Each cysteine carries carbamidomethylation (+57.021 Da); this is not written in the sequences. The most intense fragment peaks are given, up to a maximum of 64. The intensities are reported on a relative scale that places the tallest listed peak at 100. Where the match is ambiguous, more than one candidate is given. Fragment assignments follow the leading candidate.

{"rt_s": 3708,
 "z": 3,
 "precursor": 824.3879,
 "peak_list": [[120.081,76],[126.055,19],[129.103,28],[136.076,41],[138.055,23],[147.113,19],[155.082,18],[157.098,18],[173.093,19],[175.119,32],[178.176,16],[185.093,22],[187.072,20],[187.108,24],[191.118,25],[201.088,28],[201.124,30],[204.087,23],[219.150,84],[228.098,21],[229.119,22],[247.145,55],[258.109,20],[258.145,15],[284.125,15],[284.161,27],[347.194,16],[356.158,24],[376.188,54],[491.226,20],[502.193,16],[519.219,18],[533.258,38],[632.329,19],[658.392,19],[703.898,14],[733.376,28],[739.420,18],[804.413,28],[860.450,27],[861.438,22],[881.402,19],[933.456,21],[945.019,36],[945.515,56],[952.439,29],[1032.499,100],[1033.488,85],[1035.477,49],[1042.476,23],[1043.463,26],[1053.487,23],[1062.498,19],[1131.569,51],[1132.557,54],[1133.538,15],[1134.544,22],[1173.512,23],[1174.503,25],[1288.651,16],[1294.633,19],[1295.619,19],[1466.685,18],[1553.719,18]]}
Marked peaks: 129.103 y(1)-H2O+, 147.113 y(1)+, 201.124 b(2)+, 258.109 int(GQ[+0.9840]A), 258.145 y(2)-H2O+, 347.194 y(3)+, 533.258 y(5)+, 632.329 y(6)+, 733.376 y(7)+, 804.413 y(8)+, 881.402 b(8)+, 933.456 y(9)+, 952.439 b(9)+, 1035.477 b(10)-H2O+, 1053.487 b(10)+, 1062.498 y(10)+, 1133.538 y(11)+, 1134.544 b(11)-H2O+
Matches:
1. VTVDHAEEATVGQ[+0.9840]AEEATVGQ[+0.9840]AEK | 80%
2. VTVDHAEEATVGQAEEATVGQ[+0.9840]AEK picked at isotope +1 | 15%
Taxon: Mus musculus; Observed mass: 2470.142 Da

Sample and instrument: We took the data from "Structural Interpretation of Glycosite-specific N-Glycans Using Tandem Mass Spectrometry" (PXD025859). The sample: organism: Mus musculus; material: brain; treatment: sialidase. Proteins were proteolysed with trypsin. MS/MS on Orbitrap Fusion Lumos, fragmentation by HCD.